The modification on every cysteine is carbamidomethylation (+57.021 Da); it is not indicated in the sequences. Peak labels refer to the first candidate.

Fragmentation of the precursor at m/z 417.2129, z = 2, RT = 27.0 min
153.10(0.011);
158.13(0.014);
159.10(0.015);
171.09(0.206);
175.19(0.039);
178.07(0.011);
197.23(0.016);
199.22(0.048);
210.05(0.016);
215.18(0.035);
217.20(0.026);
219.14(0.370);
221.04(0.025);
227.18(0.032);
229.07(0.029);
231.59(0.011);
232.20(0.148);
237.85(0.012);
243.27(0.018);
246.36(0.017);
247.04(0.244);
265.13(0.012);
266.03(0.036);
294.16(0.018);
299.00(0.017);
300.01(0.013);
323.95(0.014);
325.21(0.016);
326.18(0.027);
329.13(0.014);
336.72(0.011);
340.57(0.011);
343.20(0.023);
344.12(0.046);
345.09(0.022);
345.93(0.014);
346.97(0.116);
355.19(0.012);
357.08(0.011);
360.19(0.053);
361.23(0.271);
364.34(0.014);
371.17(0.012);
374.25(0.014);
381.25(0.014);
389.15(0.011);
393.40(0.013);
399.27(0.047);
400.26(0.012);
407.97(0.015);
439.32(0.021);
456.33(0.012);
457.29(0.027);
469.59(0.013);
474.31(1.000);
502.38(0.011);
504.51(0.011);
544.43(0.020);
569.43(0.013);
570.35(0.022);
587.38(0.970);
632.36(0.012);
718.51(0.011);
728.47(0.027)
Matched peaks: {"175.19": "y1", "232.20": "y2", "361.23": "y3", "474.31": "y4", "587.38": "y5", "247.04": "b2", "360.19": "b3", "215.18": "y2-NH3", "344.12": "y3-NH3", "457.29": "y4-NH3", "570.35": "y5-NH3", "229.07": "b2-H2O", "219.14": "a2"}
Sequence: DMIIEGR
Estimated confidence: 99%
Elemental formula: C34H60N10O12S
Mass error: -0.0 ppm
Intensity explained: 74%
Backbone bonds with an ion: 5 of 6
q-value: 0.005
Observed mass: 832.411 Da
Order not shown by the fragments: D1-M2

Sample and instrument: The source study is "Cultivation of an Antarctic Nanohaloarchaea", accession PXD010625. The sample: run type: fraction series; organism: Candidatus Nanohaloarchaeum antarcticus with Halorubrum lacusprofundi (enrichment co-culture); material: cells (whole cell protein extract); extract: SDS-PAGE gel slice, in-gel trypsin digest; fraction: gel slice above 315 kDa. Protease for the digest: trypsin. Which instrument? Orbitrap Fusion Lumos. MS2 resolution: low (0.5 m/z tolerance).